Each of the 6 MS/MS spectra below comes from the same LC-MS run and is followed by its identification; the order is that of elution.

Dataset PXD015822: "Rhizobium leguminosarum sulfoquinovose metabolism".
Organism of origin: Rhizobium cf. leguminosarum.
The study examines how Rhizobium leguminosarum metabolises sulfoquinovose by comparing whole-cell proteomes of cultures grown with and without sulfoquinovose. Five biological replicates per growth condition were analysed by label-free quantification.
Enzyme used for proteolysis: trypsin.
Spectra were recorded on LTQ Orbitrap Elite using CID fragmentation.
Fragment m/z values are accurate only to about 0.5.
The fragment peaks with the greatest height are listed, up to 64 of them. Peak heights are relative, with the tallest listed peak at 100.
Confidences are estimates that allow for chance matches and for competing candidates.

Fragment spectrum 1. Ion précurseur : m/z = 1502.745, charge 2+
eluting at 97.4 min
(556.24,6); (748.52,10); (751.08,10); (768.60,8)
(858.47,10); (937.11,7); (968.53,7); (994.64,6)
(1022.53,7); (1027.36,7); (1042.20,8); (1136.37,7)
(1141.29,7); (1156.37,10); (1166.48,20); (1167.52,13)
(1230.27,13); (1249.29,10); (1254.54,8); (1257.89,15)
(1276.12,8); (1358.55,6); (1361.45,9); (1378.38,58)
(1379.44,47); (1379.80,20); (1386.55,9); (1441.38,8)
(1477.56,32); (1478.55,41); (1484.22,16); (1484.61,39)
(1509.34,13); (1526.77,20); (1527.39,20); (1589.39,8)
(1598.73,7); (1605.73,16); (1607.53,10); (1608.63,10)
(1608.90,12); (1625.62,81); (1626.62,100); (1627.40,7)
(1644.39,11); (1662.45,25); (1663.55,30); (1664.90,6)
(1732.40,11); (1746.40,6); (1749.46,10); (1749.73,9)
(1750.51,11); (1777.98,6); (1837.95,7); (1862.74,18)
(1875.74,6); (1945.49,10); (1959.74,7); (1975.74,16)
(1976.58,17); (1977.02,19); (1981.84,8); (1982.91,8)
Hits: {"FVQDPLAEQILSGQVPDGSTVTVTSGSDR with an M+1 precursor": "fairly high"}
Calculated monoisotopic mass: 3002.4833 Da
Explained intensity: 55%
Bonds covered: 10 of 28
Annotation:
(556.24,6) ?; (748.52,10) ?; (751.08,10) ?; (768.60,8) ?
(858.47,10) ?; (937.11,7) ?; (968.53,7) ?; (994.64,6) ?
(1022.53,7) y10+; (1027.36,7) ?; (1042.20,8) ?; (1136.37,7) ?
(1141.29,7) b10+; (1156.37,10) ?; (1166.48,20) y12+; (1167.52,13) y12+ M+1
(1230.27,13) ?; (1249.29,10) ?; (1254.54,8) b11+; (1257.89,15) y25++
(1276.12,8) ?; (1358.55,6) ?; (1361.45,9) y14-NH3+; (1378.38,58) y14+
(1379.44,47) y14+ M+1; (1379.80,20) ?; (1386.55,9) ?; (1441.38,8) ?
(1477.56,32) y15+; (1478.55,41) ?; (1484.22,16) ?; (1484.61,39) ?
(1509.34,13) ?; (1526.77,20) b14+; (1527.39,20) ?; (1589.39,8) ?
(1598.73,7) ?; (1605.73,16) y16+; (1607.53,10) ?; (1608.63,10) ?
(1608.90,12) ?; (1625.62,81) b15+; (1626.62,100) b15+ M+1; (1627.40,7) ?
(1644.39,11) ?; (1662.45,25) y17+; (1663.55,30) y17+ M+1; (1664.90,6) ?
(1732.40,11) ?; (1746.40,6) ?; (1749.46,10) y18+; (1749.73,9) ?
(1750.51,11) ?; (1777.98,6) ?; (1837.95,7) b17+; (1862.74,18) y19+
(1875.74,6) ?; (1945.49,10) ?; (1959.74,7) ?; (1975.74,16) y20+
(1976.58,17) y20+ M+1; (1977.02,19) ?; (1981.84,8) b19+; (1982.91,8) b19+ M+1

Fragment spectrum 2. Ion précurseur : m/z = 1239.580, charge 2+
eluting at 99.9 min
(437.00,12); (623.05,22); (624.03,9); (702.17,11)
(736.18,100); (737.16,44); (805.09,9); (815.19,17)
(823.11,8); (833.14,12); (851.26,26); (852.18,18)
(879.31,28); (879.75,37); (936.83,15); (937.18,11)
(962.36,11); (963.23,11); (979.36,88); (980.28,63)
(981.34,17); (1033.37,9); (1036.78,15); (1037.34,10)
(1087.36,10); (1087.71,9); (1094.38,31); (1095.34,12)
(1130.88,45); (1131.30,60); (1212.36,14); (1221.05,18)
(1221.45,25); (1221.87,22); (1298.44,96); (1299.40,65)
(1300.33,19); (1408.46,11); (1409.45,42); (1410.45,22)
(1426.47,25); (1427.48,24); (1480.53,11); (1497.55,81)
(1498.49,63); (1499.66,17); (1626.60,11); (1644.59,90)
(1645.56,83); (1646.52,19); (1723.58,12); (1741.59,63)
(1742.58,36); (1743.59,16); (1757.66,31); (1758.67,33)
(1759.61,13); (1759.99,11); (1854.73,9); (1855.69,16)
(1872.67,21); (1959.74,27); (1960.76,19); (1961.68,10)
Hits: {"SESTLSDIFAQGFDKDLGEFDR with an M+1 precursor": "high"}
Calculated monoisotopic mass: 2476.1394 Da
Explained intensity: 76%
Bonds covered: 16 of 21
Annotation:
(437.00,12) y3+; (623.05,22) y5+; (624.03,9) y5+ M+1; (702.17,11) b7-H2O+
(736.18,100) y6+; (737.16,44) y6+ M+1; (805.09,9) ?; (815.19,17) b8-H2O+
(823.11,8) ?; (833.14,12) b8+; (851.26,26) y7+; (852.18,18) y7+ M+1
(879.31,28) ?; (879.75,37) y15++; (936.83,15) y16++; (937.18,11) ?
(962.36,11) b9-H2O+ or y8-NH3+; (963.23,11) b9-NH3+; (979.36,88) y8+; (980.28,63) ?
(981.34,17) ?; (1033.37,9) b10-H2O+; (1036.78,15) y18++; (1037.34,10) ?
(1087.36,10) y19++; (1087.71,9) ?; (1094.38,31) y9+; (1095.34,12) y9+ M+1
(1130.88,45) ?; (1131.30,60) y20++; (1212.36,14) ?; (1221.05,18) ?
(1221.45,25) ?; (1221.87,22) ?; (1298.44,96) y11+; (1299.40,65) y11+ M+1
(1300.33,19) ?; (1408.46,11) y12-H2O+; (1409.45,42) y12-NH3+; (1410.45,22) y12-NH3+ M+1
(1426.47,25) y12+; (1427.48,24) y12+ M+1; (1480.53,11) b14-H2O+ or y13-NH3+; (1497.55,81) y13+
(1498.49,63) ?; (1499.66,17) ?; (1626.60,11) b15+; (1644.59,90) y14+
(1645.56,83) y14+ M+1; (1646.52,19) ?; (1723.58,12) b16-H2O+; (1741.59,63) b16+
(1742.58,36) b16+ M+1; (1743.59,16) ?; (1757.66,31) y15+; (1758.67,33) y15+ M+1
(1759.61,13) ?; (1759.99,11) ?; (1854.73,9) b17+; (1855.69,16) y16-NH3+
(1872.67,21) y16+; (1959.74,27) y17+; (1960.76,19) y17+ M+1; (1961.68,10) ?

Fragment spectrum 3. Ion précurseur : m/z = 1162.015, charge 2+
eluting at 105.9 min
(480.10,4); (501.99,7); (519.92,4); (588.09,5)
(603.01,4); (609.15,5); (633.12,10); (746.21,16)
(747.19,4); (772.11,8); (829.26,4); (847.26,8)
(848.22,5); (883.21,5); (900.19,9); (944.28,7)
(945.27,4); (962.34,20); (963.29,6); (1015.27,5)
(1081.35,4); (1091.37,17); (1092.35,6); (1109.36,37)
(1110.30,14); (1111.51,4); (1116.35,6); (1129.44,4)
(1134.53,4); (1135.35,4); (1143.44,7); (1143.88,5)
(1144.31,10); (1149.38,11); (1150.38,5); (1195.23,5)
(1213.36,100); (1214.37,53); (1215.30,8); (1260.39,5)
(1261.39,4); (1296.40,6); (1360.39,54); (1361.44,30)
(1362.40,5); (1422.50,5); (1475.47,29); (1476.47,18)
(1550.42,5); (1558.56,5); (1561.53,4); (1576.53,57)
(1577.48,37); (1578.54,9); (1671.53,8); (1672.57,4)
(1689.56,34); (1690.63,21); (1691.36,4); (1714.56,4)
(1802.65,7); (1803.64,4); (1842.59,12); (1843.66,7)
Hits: {"AGEFDILTDFPTDQYEWM(ox)K with an M+1 precursor": "high"}
Calculated monoisotopic mass: 2321.0198 Da
Explained intensity: 84%
Bonds covered: 12 of 18
Annotation:
(480.10,4) y3+; (501.99,7) b5-H2O+; (519.92,4) b5+; (588.09,5) ?
(603.01,4) ?; (609.15,5) y4+; (633.12,10) b6+; (746.21,16) b7+
(747.19,4) b7+ M+1; (772.11,8) y5+; (829.26,4) b8-H2O+; (847.26,8) b8+
(848.22,5) b8+ M+1; (883.21,5) y6-NH3+; (900.19,9) y6+; (944.28,7) b9-H2O+
(945.27,4) ?; (962.34,20) b9+; (963.29,6) b9+ M+1; (1015.27,5) y7+
(1081.35,4) a10+; (1091.37,17) b10-H2O+; (1092.35,6) ?; (1109.36,37) b10+
(1110.30,14) b10+ M+1; (1111.51,4) ?; (1116.35,6) y8+; (1129.44,4) ?
(1134.53,4) ?; (1135.35,4) ?; (1143.44,7) ?; (1143.88,5) ?
(1144.31,10) ?; (1149.38,11) ?; (1150.38,5) ?; (1195.23,5) ?
(1213.36,100) y9+; (1214.37,53) y9+ M+1; (1215.30,8) ?; (1260.39,5) ?
(1261.39,4) ?; (1296.40,6) ?; (1360.39,54) y10+; (1361.44,30) y10+ M+1
(1362.40,5) ?; (1422.50,5) b13+; (1475.47,29) y11+; (1476.47,18) y11+ M+1
(1550.42,5) b14+; (1558.56,5) y12-H2O+; (1561.53,4) ?; (1576.53,57) y12+
(1577.48,37) y12+ M+1; (1578.54,9) ?; (1671.53,8) y13-H2O+; (1672.57,4) ?
(1689.56,34) y13+; (1690.63,21) y13+ M+1; (1691.36,4) ?; (1714.56,4) ?
(1802.65,7) y14+; (1803.64,4) y14+ M+1; (1842.59,12) b16+; (1843.66,7) b16+ M+1

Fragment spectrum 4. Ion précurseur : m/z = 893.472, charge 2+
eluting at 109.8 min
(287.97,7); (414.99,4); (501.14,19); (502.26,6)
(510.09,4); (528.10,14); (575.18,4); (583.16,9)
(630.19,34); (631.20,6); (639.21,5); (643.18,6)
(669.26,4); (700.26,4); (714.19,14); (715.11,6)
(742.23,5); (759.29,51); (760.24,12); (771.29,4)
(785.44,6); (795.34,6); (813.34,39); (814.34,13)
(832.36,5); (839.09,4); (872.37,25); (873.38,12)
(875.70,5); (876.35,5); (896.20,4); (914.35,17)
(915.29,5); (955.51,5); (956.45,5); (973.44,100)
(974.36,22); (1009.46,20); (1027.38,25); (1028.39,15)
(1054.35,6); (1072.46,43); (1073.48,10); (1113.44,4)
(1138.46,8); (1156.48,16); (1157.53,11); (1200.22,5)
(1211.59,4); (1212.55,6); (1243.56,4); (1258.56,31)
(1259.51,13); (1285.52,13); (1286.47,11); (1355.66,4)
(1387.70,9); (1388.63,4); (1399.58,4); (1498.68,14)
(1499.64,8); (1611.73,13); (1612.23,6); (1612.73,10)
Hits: {"GIDLEWVTLEENVLR": "high"}
Calculated monoisotopic mass: 1784.9309 Da
Explained intensity: 85%
Bonds covered: 11 of 14
Annotation:
(287.97,7) y2+; (414.99,4) ?; (501.14,19) y4+; (502.26,6) y4+ M+1
(510.09,4) b5-H2O+; (528.10,14) b5+; (575.18,4) ?; (583.16,9) ?
(630.19,34) y5+; (631.20,6) y5+ M+1; (639.21,5) ?; (643.18,6) ?
(669.26,4) ?; (700.26,4) ?; (714.19,14) b6+; (715.11,6) b6+ M+1
(742.23,5) y6-NH3+; (759.29,51) y6+; (760.24,12) y6+ M+1; (771.29,4) ?
(785.44,6) ?; (795.34,6) b7-H2O+; (813.34,39) b7+; (814.34,13) b7+ M+1
(832.36,5) ?; (839.09,4) ?; (872.37,25) y7+; (873.38,12) y7+ M+1
(875.70,5) ?; (876.35,5) ?; (896.20,4) b8-H2O+; (914.35,17) b8+
(915.29,5) b8+ M+1; (955.51,5) y8-H2O+; (956.45,5) ?; (973.44,100) y8+
(974.36,22) y8+ M+1; (1009.46,20) b9-H2O+; (1027.38,25) b9+; (1028.39,15) b9+ M+1
(1054.35,6) ?; (1072.46,43) y9+; (1073.48,10) y9+ M+1; (1113.44,4) ?
(1138.46,8) b10-H2O+; (1156.48,16) b10+; (1157.53,11) b10+ M+1; (1200.22,5) ?
(1211.59,4) ?; (1212.55,6) ?; (1243.56,4) ?; (1258.56,31) y10+
(1259.51,13) y10+ M+1; (1285.52,13) b11+; (1286.47,11) b11+ M+1; (1355.66,4) ?
(1387.70,9) y11+; (1388.63,4) y11+ M+1; (1399.58,4) b12+; (1498.68,14) b13+
(1499.64,8) b13+ M+1; (1611.73,13) b14+; (1612.23,6) ?; (1612.73,10) ?

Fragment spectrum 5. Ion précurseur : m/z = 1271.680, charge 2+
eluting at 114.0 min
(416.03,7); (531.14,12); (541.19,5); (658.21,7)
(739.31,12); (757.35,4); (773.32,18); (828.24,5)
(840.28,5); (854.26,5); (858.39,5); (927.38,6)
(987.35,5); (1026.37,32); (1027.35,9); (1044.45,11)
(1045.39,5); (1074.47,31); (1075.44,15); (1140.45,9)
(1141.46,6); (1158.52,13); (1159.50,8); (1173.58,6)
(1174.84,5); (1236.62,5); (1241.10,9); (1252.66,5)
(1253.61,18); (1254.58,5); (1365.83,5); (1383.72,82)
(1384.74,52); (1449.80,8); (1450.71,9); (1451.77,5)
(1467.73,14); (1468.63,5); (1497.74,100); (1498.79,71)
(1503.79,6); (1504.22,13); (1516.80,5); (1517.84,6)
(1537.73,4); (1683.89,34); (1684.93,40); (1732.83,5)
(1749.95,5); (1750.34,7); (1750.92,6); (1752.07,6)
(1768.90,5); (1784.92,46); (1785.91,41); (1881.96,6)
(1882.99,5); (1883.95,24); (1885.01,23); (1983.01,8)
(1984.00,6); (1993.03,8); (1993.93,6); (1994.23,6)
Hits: {"TADVTAVVTWNPLVSTILEDPTAK with an M+1 precursor": "high"}
Calculated monoisotopic mass: 2540.3374 Da
Explained intensity: 85%
Bonds covered: 11 of 23
Annotation:
(416.03,7) ?; (531.14,12) y5+; (541.19,5) b6-H2O+; (658.21,7) b7+
(739.31,12) b8-H2O+; (757.35,4) b8+; (773.32,18) y7+; (828.24,5) ?
(840.28,5) b9-H2O+; (854.26,5) ?; (858.39,5) b9+; (927.38,6) ?
(987.35,5) y9+; (1026.37,32) b10-H2O+; (1027.35,9) b10-H2O+ M+1; (1044.45,11) b10+
(1045.39,5) b10+ M+1; (1074.47,31) y10+; (1075.44,15) y10+ M+1; (1140.45,9) b11-H2O+
(1141.46,6) ?; (1158.52,13) b11+; (1159.50,8) b11+ M+1; (1173.58,6) y11+
(1174.84,5) ?; (1236.62,5) ?; (1241.10,9) ?; (1252.66,5) ?
(1253.61,18) ?; (1254.58,5) ?; (1365.83,5) y13-H2O+; (1383.72,82) y13+
(1384.74,52) y13+ M+1; (1449.80,8) b14-H2O+; (1450.71,9) b14-NH3+; (1451.77,5) b14-NH3+ M+1
(1467.73,14) b14+; (1468.63,5) b14+ M+1; (1497.74,100) y14+; (1498.79,71) y14+ M+1
(1503.79,6) ?; (1504.22,13) ?; (1516.80,5) ?; (1517.84,6) ?
(1537.73,4) b15-NH3+; (1683.89,34) y15+; (1684.93,40) y15+ M+1; (1732.83,5) ?
(1749.95,5) ?; (1750.34,7) ?; (1750.92,6) b17-H2O+; (1752.07,6) b17-H2O+ M+1
(1768.90,5) b17+; (1784.92,46) y16+; (1785.91,41) y16+ M+1; (1881.96,6) b18+
(1882.99,5) b18+ M+1; (1883.95,24) y17+; (1885.01,23) y17+ M+1; (1983.01,8) ?
(1984.00,6) ?; (1993.03,8) b19-H2O+; (1993.93,6) ?; (1994.23,6) ?

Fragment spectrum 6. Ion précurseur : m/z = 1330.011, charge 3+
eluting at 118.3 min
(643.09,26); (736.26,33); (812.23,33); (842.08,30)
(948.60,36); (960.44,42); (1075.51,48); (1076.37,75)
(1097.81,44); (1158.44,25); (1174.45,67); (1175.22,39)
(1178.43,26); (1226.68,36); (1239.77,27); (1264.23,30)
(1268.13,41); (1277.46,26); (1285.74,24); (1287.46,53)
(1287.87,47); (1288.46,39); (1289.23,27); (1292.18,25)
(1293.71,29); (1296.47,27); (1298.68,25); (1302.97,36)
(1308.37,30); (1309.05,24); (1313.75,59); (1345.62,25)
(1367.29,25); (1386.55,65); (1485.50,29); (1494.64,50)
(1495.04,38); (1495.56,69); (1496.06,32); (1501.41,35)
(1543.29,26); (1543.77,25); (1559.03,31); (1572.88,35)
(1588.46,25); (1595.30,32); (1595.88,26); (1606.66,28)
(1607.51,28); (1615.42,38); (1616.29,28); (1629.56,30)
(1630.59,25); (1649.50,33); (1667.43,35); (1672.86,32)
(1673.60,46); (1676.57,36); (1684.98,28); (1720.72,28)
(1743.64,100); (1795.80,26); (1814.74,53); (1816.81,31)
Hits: {"EEGLDVDIKPGGPDIAPEQVIAGGGADVIVDWMGGALVAR with an M+1 precursor": "fairly high"}
Calculated monoisotopic mass: 3986.0095 Da
Explained intensity: 38%
Bonds covered: 15 of 39
Annotation:
(643.09,26) b6+ or y7+; (736.26,33) ?; (812.23,33) ?; (842.08,30) ?
(948.60,36) ?; (960.44,42) y9+; (1075.51,48) y10+; (1076.37,75) ?
(1097.81,44) ?; (1158.44,25) ?; (1174.45,67) y11+; (1175.22,39) ?
(1178.43,26) ?; (1226.68,36) y25++; (1239.77,27) ?; (1264.23,30) ?
(1268.13,41) ?; (1277.46,26) ?; (1285.74,24) ?; (1287.46,53) y12+
(1287.87,47) ?; (1288.46,39) ?; (1289.23,27) ?; (1292.18,25) b27-H2O++
(1293.71,29) ?; (1296.47,27) ?; (1298.68,25) ?; (1302.97,36) ?
(1308.37,30) ?; (1309.05,24) ?; (1313.75,59) ?; (1345.62,25) ?
(1367.29,25) ?; (1386.55,65) y13+; (1485.50,29) ?; (1494.64,50) y31++
(1495.04,38) ?; (1495.56,69) ?; (1496.06,32) ?; (1501.41,35) y14+
(1543.29,26) ?; (1543.77,25) ?; (1559.03,31) y32++; (1572.88,35) y15+
(1588.46,25) ?; (1595.30,32) ?; (1595.88,26) ?; (1606.66,28) b16+
(1607.51,28) b16+ M+1; (1615.42,38) y33++; (1616.29,28) ?; (1629.56,30) y16+
(1630.59,25) y16+ M+1; (1649.50,33) ?; (1667.43,35) ?; (1672.86,32) y34++ or b33++
(1673.60,46) ?; (1676.57,36) ?; (1684.98,28) ?; (1720.72,28) b35-H2O++
(1743.64,100) y18+; (1795.80,26) ?; (1814.74,53) y19+; (1816.81,31) ?